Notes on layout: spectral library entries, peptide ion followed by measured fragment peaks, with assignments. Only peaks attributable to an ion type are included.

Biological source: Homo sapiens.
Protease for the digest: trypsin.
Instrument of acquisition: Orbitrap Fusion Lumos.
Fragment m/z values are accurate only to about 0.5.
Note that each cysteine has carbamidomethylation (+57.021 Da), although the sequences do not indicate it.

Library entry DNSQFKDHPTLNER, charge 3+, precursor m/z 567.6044
  157.12:0.09 "y1-H2O+"
  175.18:0.14 "y1+"
  230.15:0.21 "b2+"
  365.40:1.00 "y6++"
  400.28:0.11 "y3-H2O+"
  418.27:0.14 "y3+"
  433.99:0.14 "y7++"
  491.53:0.27 "y8++ or y12+++"
  555.58:0.25 "y9++"
  619.85:0.10 "y10-H2O++"
  629.06:0.40 "y10++"
  632.39:0.34 "y5+"
  633.35:0.15 "y5+ isotope"
  729.46:0.57 "y6+"
  730.44:0.24 "y6+ isotope"
  736.59:0.47 "y12++"
  866.53:0.11 "y7+"
  972.52:0.13 "b8+"
Confidence: 0.99

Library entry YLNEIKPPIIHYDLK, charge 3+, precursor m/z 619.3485
  242.22:0.23 "y2-H2O+"
  249.21:1.00 "a2+"
  260.21:0.46 "y2+"
  277.14:0.23 "b2+"
  391.34:0.12 "b3+"
  520.33:0.14 "b4+ or y4-H2O+"
  538.39:0.10 "y4+"
  548.60:0.41 "y9++"
  612.59:0.10 "y10++"
  675.40:0.16 "y5+"
  790.76:0.36 "y13++"
  1095.70:0.75 "y9+"
  1096.69:0.44 "y9+ isotope"
Confidence: 0.99

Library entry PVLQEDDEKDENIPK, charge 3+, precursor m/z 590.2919
  147.13:0.11 "y1+"
  169.16:0.85 "a2+"
  197.21:0.48 "b2+"
  226.20:0.17 "y2-H2O+"
  244.21:0.93 "y2+"
  310.29:0.12 "b3+"
  477.85:0.30 "y8-H2O++"
  486.98:0.21 "y8++"
  600.43:0.18 "y5+"
  666.54:0.18 "y11++"
  707.04:0.17 "b12++"
  715.46:0.14 "y6+"
  730.59:0.31 "y12++"
  787.20:1.00 "y13++"
  797.52:0.12 "b7+"
  836.76:0.42 "y14++"
  843.57:0.10 "y7+"
  1331.81:0.15 "y11+"
Confidence: 0.99